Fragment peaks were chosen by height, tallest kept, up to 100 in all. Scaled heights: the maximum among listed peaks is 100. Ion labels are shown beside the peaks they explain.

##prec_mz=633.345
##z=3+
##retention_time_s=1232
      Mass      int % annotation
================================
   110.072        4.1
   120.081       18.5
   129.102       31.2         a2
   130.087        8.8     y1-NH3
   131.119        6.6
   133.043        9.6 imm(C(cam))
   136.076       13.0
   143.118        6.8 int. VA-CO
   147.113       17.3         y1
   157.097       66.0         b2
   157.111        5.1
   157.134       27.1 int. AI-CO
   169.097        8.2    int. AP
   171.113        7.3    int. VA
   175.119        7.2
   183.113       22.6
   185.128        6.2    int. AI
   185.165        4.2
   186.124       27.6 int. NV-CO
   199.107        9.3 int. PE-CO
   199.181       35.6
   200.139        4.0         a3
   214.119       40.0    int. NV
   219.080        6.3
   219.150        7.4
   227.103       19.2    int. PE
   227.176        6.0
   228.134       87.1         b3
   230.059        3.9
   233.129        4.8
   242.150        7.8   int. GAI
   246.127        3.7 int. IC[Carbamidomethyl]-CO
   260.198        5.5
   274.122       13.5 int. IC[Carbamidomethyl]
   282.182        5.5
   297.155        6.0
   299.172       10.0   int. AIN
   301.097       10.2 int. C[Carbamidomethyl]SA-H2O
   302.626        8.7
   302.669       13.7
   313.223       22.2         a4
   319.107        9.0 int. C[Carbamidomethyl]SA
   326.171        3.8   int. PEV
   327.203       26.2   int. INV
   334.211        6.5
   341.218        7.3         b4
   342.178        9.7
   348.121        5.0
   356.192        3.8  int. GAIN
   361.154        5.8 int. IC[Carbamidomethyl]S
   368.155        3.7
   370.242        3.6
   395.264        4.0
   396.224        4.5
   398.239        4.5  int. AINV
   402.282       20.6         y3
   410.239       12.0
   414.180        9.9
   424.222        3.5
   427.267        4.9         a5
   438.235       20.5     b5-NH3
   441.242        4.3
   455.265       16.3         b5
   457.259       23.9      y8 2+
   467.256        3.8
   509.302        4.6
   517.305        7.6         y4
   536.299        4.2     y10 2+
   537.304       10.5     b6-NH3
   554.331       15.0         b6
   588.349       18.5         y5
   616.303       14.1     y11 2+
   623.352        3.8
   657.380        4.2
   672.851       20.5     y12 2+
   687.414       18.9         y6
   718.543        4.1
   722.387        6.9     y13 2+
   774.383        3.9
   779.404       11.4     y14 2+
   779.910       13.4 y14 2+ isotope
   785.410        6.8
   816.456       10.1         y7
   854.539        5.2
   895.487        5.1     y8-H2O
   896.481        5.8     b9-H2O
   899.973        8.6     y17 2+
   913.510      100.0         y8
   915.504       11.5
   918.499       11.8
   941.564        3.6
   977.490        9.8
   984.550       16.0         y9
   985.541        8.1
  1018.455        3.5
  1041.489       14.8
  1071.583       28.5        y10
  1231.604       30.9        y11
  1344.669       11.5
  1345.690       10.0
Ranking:
* VGAINVIC[Carbamidomethyl]SAPEVADRVK [secure]
Molecular formula: C81H140N24O26S
Calculated monoisotopic mass: 1897.0091 Da
Cleavages seen: 16 of 17
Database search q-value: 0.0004
Taxon: Brachypodium distachyon

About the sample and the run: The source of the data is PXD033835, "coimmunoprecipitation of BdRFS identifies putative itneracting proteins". Sample species: Brachypodium distachyon. Enzyme: trypsin. Run on Q Exactive HF, fragmented with HCD.